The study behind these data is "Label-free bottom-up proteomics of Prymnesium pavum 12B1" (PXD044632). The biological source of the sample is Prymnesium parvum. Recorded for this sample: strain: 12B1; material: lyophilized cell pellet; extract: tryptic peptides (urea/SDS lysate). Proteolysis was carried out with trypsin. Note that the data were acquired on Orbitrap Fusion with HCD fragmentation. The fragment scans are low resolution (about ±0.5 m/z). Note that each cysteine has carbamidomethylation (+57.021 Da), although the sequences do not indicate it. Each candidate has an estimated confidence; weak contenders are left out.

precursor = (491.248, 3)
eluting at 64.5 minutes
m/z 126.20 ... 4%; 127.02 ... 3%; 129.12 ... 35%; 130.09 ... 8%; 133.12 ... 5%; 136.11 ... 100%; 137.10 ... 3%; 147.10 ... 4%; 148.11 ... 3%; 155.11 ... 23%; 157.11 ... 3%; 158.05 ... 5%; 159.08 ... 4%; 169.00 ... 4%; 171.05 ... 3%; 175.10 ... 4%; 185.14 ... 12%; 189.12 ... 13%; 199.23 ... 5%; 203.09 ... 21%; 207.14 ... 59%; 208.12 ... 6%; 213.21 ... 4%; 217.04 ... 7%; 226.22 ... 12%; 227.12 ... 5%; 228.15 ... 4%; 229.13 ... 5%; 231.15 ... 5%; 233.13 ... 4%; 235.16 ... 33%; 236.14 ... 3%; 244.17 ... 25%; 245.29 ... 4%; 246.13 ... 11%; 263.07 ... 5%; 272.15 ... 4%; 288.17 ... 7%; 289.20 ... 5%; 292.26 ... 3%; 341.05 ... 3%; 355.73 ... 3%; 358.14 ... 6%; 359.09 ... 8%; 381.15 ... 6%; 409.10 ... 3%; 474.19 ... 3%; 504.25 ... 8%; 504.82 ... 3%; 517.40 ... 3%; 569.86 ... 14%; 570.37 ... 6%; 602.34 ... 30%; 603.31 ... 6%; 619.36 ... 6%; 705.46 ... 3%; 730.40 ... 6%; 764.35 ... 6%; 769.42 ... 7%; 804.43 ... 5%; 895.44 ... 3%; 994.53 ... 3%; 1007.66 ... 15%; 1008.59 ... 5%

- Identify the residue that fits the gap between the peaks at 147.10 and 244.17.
  They sit 97.07 apart, and that matches proline (P) (residue mass 97.05).

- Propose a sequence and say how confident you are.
  AYVMGGYKPFNPK
Reliability: near certain, 99%

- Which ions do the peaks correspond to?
  147.10: y_1+ +K, 244.17: y_2+ +P, 358.14: y_3+ +N, 602.34: y_5+ +PF, 730.40: y_6+ +K, 1007.66: y_9+ +GGY, 569.86: y_10++ +M, 619.36: y_11++ +V, 235.16: b_2+ +AY, 129.12: y_1-H2O+, 226.22: y_2-H2O+, 207.14: a_2+, 504.25: y_9++ or b_5-H2O+, 136.11: Y immonium, 603.31: y_5+ isotope, 1008.59: y_9+ isotope